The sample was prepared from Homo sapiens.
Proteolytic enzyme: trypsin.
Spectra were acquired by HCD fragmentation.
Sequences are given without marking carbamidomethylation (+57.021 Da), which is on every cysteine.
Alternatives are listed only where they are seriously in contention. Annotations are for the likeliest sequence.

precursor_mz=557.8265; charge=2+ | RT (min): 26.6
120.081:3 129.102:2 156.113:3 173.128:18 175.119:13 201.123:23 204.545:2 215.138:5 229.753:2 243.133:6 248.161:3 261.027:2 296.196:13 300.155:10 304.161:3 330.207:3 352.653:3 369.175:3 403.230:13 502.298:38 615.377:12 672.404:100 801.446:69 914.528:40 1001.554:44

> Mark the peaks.
173.128: a2
175.119: y1
201.123: b2
215.138: internal LE-CO
243.133: internal LE
296.196: b3-H2O
300.155: internal LEG
304.161: y2
403.230: y3
502.298: y4
615.377: y5
672.404: y6
801.446: y7
914.528: y8
1001.554: y9

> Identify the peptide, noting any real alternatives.
LSLEGIVVQ[+0.9840]R (prob. 99%)

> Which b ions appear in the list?
b2.